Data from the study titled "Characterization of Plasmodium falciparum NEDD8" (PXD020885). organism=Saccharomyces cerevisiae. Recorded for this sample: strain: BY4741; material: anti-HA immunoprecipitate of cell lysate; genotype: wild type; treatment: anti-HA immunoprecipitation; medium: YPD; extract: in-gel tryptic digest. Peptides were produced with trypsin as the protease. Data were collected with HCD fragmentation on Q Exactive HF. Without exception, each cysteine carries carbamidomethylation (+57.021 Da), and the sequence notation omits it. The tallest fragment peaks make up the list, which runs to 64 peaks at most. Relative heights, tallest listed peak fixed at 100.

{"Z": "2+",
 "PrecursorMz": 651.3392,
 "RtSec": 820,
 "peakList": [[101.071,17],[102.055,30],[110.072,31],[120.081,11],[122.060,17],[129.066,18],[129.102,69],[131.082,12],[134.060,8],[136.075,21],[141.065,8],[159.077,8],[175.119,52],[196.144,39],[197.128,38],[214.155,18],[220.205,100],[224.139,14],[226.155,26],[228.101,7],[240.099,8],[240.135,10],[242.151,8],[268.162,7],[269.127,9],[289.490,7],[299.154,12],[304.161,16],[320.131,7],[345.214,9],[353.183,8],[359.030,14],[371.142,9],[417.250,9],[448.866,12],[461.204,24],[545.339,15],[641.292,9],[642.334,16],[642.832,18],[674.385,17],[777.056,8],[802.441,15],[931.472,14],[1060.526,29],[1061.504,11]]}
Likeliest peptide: QLEEQEKLER, 0.99
Modifications: none
Formula: C54H92N16O21
Monoisotopic mass: 1300.6623 Da
Explained intensity: 34%
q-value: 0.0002
Protein: Eukaryotic translation initiation factor 5B (FUN12, P39730)
Position in protein: 182-191
Organism: Saccharomyces cerevisiae
Order taken from the database: Q1-L2
Assignments: 175.12 y1, 102.06 imm E, 1060.53 y8, 214.16 a2, 642.83 parent-NH3++, 101.07 a1, 674.39 y5, 304.16 y2, 642.33 parent-H2O++, 545.34 y4, 802.44 y6, 931.47 y7, 224.14 b2-H2O, 417.25 y3, 353.18 b3-H2O, 242.15 b2